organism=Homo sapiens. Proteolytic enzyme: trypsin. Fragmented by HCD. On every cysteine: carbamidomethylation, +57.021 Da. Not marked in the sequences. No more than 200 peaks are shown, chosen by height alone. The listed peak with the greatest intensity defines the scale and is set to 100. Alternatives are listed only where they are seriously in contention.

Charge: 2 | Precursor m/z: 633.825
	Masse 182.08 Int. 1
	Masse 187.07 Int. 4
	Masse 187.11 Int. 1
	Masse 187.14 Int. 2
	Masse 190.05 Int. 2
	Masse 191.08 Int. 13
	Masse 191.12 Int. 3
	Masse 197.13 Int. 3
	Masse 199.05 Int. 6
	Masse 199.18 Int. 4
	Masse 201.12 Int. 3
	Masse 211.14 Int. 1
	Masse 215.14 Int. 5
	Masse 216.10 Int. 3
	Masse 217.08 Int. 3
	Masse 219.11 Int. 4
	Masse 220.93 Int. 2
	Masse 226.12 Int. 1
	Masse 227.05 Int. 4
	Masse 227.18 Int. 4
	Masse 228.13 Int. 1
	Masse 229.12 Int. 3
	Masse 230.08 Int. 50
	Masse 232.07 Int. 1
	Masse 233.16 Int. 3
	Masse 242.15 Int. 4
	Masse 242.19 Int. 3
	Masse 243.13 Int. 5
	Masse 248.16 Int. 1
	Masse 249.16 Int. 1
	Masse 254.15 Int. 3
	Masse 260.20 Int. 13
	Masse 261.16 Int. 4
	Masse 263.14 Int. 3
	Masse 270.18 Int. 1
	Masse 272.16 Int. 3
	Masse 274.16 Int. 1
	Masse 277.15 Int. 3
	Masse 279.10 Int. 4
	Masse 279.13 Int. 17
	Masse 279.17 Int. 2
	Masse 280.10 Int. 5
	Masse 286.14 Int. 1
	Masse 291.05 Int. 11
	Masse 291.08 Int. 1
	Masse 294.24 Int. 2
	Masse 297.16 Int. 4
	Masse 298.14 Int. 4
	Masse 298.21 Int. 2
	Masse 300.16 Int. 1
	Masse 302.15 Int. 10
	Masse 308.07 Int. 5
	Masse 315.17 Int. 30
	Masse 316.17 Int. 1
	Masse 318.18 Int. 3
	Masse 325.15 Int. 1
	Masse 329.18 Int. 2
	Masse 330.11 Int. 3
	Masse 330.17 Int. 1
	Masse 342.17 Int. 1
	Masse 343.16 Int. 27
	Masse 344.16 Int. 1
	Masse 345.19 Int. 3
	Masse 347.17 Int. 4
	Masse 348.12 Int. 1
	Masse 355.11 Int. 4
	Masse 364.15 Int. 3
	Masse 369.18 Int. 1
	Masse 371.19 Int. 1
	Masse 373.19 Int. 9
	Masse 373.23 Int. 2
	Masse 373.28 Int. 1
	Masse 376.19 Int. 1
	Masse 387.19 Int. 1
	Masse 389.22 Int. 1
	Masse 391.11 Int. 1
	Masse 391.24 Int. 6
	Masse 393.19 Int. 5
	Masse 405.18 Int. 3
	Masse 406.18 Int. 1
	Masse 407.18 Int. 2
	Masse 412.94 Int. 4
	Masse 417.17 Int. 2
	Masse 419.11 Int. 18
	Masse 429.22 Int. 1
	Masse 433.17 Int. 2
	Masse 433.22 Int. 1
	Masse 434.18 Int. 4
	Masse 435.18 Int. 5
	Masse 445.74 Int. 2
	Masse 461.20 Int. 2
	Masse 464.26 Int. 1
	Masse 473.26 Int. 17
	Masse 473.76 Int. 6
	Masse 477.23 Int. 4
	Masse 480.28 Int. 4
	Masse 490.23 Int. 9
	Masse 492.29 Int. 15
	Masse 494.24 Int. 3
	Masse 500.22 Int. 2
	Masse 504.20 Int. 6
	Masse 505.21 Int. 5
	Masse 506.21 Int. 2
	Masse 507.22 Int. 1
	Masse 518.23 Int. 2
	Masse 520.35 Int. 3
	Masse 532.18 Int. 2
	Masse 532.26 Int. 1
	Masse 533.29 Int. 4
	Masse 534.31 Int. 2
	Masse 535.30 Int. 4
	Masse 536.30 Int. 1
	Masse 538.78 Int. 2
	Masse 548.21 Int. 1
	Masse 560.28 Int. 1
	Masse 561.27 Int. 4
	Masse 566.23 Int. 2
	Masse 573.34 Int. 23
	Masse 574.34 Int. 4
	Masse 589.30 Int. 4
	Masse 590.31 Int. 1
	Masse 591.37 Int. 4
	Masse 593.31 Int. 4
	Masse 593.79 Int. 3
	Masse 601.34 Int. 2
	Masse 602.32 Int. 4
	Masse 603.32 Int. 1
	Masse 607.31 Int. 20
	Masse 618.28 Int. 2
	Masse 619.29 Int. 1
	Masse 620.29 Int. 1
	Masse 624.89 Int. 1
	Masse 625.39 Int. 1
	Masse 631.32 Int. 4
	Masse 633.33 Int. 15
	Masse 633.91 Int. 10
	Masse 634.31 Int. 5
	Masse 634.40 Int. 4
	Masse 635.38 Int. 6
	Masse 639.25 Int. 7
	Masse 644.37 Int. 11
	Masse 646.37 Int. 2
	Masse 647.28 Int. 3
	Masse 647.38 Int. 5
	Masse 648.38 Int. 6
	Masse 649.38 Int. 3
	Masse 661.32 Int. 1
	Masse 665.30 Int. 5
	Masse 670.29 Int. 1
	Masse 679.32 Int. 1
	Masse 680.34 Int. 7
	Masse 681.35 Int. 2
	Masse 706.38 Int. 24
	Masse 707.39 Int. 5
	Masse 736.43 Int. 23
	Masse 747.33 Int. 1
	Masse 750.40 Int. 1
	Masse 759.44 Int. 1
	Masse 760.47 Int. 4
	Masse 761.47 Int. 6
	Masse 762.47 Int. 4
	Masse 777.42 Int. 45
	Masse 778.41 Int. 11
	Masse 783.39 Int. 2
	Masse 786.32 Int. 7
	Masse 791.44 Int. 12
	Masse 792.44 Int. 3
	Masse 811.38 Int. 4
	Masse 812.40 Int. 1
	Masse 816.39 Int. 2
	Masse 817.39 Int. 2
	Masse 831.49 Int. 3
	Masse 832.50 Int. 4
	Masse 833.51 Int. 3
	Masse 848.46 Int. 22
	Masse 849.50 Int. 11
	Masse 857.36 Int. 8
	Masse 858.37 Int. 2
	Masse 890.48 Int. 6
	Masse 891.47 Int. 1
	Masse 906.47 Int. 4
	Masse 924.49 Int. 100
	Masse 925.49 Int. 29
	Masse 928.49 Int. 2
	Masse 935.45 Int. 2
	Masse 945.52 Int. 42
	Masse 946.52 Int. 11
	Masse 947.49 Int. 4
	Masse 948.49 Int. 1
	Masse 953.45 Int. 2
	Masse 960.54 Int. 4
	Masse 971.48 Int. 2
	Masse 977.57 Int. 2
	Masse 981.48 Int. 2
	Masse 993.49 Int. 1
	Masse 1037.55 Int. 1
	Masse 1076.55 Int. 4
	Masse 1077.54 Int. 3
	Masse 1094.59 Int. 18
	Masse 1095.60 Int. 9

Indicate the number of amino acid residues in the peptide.
11 residues long.

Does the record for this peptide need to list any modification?
Yes, specifically carbamylation on the N-terminus.

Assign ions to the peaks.
260.20 y2 +LK, 391.24 y3 +M, 492.29 y4 +T, 607.31 y5 +D, 706.38 y6 +V, 777.42 y7 +A, 924.49 y8 +F, 1094.59 y10 +GI, 230.08 b2 +[+43.0058]-EG, 343.16 b3 +I, 490.23 b4 +F, 561.27 b5 +A, 242.19 y2-H2O, 589.30 y5-H2O, 906.47 y8-H2O, 325.15 b3-H2O, 315.17 a3, 191.12 internal-FA-CO, 217.08 internal-DT, 219.11 internal-FA, 233.16 internal-IF-CO, 261.16 internal-IF, 286.14 internal-AVD, 318.18 internal-GIF, 330.11 internal-DTM-H2O, 348.12 internal-DTM, 387.19 internal-AVDT, 389.22 internal-GIFA, 461.20 internal-DTML, 316.17 a3 isotope, 344.16 b3 isotope, 707.39 y6 isotope, 778.41 y7 isotope, 925.49 y8 isotope, 1095.60 y10 isotope

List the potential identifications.
[+43.0058]-EGIFAVDTMLK
Est. probability: 99%

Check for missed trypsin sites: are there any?
No missed sites.

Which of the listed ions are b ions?
b2, b3, b4 and b5.